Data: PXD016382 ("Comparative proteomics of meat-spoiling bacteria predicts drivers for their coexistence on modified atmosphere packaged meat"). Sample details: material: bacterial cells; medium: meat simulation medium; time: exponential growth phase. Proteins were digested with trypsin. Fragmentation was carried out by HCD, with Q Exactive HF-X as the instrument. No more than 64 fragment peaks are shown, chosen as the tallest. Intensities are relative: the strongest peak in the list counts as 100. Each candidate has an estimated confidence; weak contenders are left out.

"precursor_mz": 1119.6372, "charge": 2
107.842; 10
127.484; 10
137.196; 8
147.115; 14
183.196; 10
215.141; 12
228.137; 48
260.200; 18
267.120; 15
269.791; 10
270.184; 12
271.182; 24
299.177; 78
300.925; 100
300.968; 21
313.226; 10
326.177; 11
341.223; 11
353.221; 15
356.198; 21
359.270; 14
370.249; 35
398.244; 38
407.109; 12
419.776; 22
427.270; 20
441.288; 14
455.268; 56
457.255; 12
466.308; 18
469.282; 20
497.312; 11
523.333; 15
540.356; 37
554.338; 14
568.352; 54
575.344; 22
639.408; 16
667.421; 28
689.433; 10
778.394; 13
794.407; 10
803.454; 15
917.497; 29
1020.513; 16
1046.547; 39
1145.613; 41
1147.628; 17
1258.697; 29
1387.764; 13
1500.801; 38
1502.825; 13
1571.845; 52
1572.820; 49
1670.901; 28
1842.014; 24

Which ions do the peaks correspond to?
147.115 (y1 +K), 260.200 (y2 +L), 359.270 (y3 +V), 575.344 (y5 +TD), 803.454 (y7 +DI), 917.497 (y8 +N), 1046.547 (y9 +E), 1145.613 (y10 +V), 1258.697 (y11 +I), 1500.801 (y13 +NQ), 1571.845 (y14 +A), 1670.901 (y15 +V), 228.137 (b3 +GGL), 299.177 (b4 +A), 398.244 (b5 +V), 455.268 (b6 +G), 568.352 (b7 +I), 667.421 (b8 +V), 370.249 (a5), 427.270 (a6), 540.356 (a7), 215.141 (int(IT)), 270.184 (int(VGI)), 341.223 (int(QIV)), 356.198 (int(NQI))

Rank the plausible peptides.
1. GGLAVGIVANQIVENDITDVLK (0.99)

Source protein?
ATP-dependent 6-phosphofructokinase (pfkA, A0A1D2KC71, Brochothrix thermosphacta), residues 280 to 301.

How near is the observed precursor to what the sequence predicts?
The mass error is +14.8 ppm, as the calculated m/z is 1119.6206.

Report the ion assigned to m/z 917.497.
m/z 917.497 is due to y8, that is, the last 8 residues (NDITDVLK), charge 1+.